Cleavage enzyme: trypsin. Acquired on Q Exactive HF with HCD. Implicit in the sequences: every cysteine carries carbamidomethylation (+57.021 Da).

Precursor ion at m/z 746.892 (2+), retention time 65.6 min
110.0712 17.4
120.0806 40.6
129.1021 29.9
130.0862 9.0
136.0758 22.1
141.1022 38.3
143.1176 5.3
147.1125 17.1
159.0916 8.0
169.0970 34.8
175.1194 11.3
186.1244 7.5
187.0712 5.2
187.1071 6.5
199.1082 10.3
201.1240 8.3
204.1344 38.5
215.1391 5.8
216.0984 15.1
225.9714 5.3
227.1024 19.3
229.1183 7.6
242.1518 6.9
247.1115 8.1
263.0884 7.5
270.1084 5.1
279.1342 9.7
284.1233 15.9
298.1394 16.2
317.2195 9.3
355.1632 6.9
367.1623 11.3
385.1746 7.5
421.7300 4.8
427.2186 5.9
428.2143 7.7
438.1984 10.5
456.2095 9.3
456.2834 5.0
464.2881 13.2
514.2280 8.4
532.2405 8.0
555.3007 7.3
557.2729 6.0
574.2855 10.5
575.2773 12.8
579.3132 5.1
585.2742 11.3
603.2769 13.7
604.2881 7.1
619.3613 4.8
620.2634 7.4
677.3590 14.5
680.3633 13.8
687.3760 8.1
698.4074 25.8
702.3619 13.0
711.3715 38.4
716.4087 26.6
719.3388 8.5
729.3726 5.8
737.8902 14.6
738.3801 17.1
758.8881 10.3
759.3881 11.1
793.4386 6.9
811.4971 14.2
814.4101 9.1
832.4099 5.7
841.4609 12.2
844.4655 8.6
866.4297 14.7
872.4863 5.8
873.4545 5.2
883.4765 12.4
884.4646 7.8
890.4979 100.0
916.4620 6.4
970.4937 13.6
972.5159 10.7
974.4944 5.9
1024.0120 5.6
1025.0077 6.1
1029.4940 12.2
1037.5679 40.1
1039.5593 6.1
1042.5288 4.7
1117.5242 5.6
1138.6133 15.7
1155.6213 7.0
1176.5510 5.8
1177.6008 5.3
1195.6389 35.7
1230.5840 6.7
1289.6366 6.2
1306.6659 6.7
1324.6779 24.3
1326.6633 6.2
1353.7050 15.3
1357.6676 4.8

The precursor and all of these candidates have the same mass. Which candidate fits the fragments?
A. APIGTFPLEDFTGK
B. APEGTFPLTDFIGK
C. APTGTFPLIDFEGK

Best fit: B
b and y ions matched to peaks: 6 for A, 21 for B and 8 for C.

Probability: 99%
Fragment matches: 120.0806 is imm F | 129.1021 is y(1)-H2O | 130.0862 is y(1)-NH3 | 141.1022 is a(2) | 147.1125 is y(1) | 169.0970 is b(2) | 186.1244 is y(2)-H2O | 187.0712 is internal EG | 187.1071 is y(2)-NH3 | 199.1082 is internal PE-CO | 204.1344 is y(2) | 215.1391 is internal LT | 227.1024 is internal PE | 284.1233 is internal PEG | 298.1394 is b(3) | 317.2195 is y(3) | 355.1632 is b(4) | 385.1746 is internal PEGT | 427.2186 is internal PLTD | 428.2143 is a(5) | 438.1984 is b(5)-H2O | 456.2095 is b(5) | 464.2881 is y(4) | 532.2405 is internal PEGTF | 574.2855 is internal PLTDF | 579.3132 is y(5) | 585.2742 is b(6)-H2O | 603.2769 is b(6) | 680.3633 is y(6) | 687.3760 is internal PLTDFI | 702.3619 is y(13)-H2O++ | 711.3715 is y(13)++ | 737.8902 is precursor-H2O++ | 738.3801 is precursor-NH3++ | 793.4386 is y(7) | 872.4863 is y(8)-H2O | 890.4979 is y(8) | 1029.4940 is b(10) | 1037.5679 is y(9) | 1138.6133 is y(10) | 1176.5510 is b(11) | 1195.6389 is y(11) | 1289.6366 is b(12) | 1306.6659 is y(12)-H2O | 1324.6779 is y(12)